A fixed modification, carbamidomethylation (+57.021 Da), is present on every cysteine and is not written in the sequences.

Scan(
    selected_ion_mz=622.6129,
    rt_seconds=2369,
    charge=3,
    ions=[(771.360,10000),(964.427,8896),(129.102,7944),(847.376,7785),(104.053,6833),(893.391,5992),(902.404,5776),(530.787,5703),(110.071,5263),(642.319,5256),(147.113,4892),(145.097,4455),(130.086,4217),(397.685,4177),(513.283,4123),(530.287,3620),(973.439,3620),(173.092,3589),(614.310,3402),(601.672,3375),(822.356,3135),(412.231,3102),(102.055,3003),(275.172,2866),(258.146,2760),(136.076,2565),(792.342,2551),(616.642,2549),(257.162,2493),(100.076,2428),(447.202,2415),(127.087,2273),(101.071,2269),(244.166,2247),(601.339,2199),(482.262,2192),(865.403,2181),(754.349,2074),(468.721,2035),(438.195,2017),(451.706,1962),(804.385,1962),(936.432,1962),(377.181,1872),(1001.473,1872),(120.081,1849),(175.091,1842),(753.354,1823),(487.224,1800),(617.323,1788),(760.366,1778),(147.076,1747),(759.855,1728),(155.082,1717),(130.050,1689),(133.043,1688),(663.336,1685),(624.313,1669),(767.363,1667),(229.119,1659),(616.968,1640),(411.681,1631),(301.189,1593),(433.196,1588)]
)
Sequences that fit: {"ATCERGFAAMEETHQK": "secure"}
Chemical formula: C76H120N24O27S2 | Monoisotopic mass: 1864.8196 Da | Error: -1.5 ppm | Share of listed intensity explained: 67% | Cleavages seen: 11 of 15 | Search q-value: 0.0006 | From protein: Myosin phosphatase Rho-interacting protein (MPRIP, Q6WCQ1) | Residues: 722-737 | Cleavage: one end was not made by the enzyme
Peaks accounted for: 101.07: imm Q, 102.06: imm E, 104.05: imm M, 110.07: imm H, 120.08: imm F, 129.10: y(1)-H2O+, 130.09: y(1)-NH3+, 133.04: imm C(cam), 145.10: a(2)+, 147.11: y(1)+, 155.08: b(2)-H2O+, 173.09: b(2)+, 257.16: y(2)-H2O+, 258.15: y(2)-NH3+, 275.17: y(2)+, 377.18: y(6)-H2O++, 411.68: b(7)++, 412.23: y(3)+, 438.20: b(8)-H2O++, 447.20: b(8)++, 451.71: y(7)++, 487.22: y(8)++, 513.28: y(4)+, 624.31: y(5)-H2O+, 642.32: y(5)+, 753.35: y(6)-H2O+, 767.36: y(13)++, 771.36: y(6)+, 822.36: b(7)+, 847.38: y(14)++, 865.40: a(8)+, 893.39: b(8)+, 902.40: y(7)+, 936.43: a(9)+, 964.43: b(9)+, 973.44: y(8)+

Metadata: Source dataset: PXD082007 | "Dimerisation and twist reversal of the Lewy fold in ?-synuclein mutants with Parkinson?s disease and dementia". The sample was obtained from Homo sapiens. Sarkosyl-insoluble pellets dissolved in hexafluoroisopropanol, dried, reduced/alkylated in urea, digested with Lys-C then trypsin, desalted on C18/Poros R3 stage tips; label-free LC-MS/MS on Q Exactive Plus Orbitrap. Experimental condition: material: brain; extract: sarkosyl-insoluble fraction; method: label-free LC-MS/MS, Q Exactive Plus. Digestion of the proteins employed trypsin. Fragment ions were generated by HCD.